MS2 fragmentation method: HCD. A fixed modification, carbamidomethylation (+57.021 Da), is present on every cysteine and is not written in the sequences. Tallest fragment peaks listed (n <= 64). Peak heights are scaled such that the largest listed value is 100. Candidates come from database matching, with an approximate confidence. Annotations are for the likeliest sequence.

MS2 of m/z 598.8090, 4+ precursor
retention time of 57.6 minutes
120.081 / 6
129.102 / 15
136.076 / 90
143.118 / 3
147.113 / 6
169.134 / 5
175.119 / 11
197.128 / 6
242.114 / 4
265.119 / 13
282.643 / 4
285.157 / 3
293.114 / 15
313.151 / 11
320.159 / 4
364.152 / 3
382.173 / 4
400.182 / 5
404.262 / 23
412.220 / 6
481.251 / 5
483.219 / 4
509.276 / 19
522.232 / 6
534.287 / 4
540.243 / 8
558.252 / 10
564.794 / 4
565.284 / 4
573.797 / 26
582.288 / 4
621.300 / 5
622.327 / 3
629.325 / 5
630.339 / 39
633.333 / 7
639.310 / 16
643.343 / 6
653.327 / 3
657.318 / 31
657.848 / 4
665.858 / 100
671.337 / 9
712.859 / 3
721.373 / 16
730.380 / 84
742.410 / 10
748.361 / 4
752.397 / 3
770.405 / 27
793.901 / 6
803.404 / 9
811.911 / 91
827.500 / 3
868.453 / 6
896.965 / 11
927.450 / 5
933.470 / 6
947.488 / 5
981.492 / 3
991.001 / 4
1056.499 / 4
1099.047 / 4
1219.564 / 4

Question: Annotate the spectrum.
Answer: 175.119 y1 | 404.262 y3 | 633.333 y5 | 748.361 y6 | 509.276 y8++ | 573.797 y9++ | 630.339 y10++ | 665.858 y11++ | 730.380 y12++ | 811.911 y13++ | 868.453 y14++ | 896.965 y15++ | 947.488 y16++ | 991.001 y17++ | 197.128 b2 | 412.220 b5 | 657.318 b8 | 770.405 b9 | 933.470 b10 | 564.794 y9-H2O++ | 565.284 y9-NH3++ | 721.373 y12-H2O++ | 803.404 y13-NH3++ | 582.288 b7-H2O | 639.310 b8-H2O | 752.397 b9-H2O | 169.134 a2 | 629.325 a8 | 742.410 a9 | 242.114 int. PSG | 265.119 int. YE-CO | 293.114 int. YE | 313.151 int. PSGA | 364.152 int. YEA | 400.182 int. PSGAS | 136.076 imm(Y)

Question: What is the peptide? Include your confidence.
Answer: VPSGASTGIYEALELRDNDKTR (0.98)

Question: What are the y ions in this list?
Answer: y1, y3, y5, y6, y8, y9, y10, y11, y12, y13, y14, y15, y16 and y17.